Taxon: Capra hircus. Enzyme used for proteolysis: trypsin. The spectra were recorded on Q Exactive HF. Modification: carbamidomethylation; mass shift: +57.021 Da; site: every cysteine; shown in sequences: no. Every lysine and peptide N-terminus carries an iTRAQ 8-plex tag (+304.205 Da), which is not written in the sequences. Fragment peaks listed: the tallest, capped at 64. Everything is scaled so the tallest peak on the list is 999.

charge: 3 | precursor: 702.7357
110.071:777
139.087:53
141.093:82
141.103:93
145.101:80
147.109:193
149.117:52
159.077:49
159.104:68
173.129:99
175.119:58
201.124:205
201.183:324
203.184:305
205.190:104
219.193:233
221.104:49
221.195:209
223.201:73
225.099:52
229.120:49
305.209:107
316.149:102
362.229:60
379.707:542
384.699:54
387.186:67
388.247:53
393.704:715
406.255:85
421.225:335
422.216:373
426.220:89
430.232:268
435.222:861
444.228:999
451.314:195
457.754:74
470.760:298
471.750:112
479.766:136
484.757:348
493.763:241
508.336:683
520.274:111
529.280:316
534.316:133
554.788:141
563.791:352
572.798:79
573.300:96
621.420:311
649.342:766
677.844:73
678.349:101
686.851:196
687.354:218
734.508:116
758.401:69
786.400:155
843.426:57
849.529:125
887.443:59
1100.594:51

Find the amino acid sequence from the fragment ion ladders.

Since the precursor at m/z 702.7357 has charge 3+, its neutral mass is 2105.185 Da.

y fragments, read from the C-terminus, starting with one water and one proton (19.018):
y1 451.314: +432.296 = K(+304.21)
y2 508.336: +57.022 = G
y3 621.420: +113.084 = L/I
y4 734.508: +113.088 = L/I
y5 849.529: +115.021 = D
Delta mass, final y ion to intact peptide (MH+): 1256.66 = unidentified residues

b-ion series, N-terminus onward, starting at 1.007 (a proton):
b1 406.255: +405.248 = T with the terminal +304.21
b2 534.316: +128.061 = Q
b3 649.342: +115.026 = D
b4 786.400: +137.058 = H
b5 887.443: +101.043 = T

The complement of y 849.529 lies 370.23 from b 887.443: unidentified residues

That gives TQDHT(370.23 Da)DLLGK; these steps do not settle the rest. L = Leu or Ile.

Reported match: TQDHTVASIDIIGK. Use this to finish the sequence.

Gap 370.23 -> VASI (370.222)
Calculated mass 2105.194 Da; observed 2105.185 Da.

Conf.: confident
Peak annotations:
y1+: 451.314
y2+: 508.336
y3+: 621.420
y4+: 734.508
y5+: 849.529
b1+: 406.255
b2+: 534.316
b3+: 649.342
b4+: 786.400
b4++: 393.704
b5+: 887.443
b5++: 444.228
b6++: 493.763
b7++: 529.280
b8++: 572.798
b10++: 686.851
b4-H2O++: 384.699
b5-H2O++: 435.222
b6-H2O++: 484.757
b7-H2O++: 520.274
b8-H2O++: 563.791
b10-H2O++: 677.844
a4+: 758.401
internal AS: 159.077
internal TV-CO: 173.129
internal TV: 201.124
internal SID: 316.149
internal ASID: 387.186
H immonium: 110.071
cleaved tag: 305.209
b8++ iso1: 573.300
b10-H2O++ iso1: 678.349
b10++ iso1: 687.354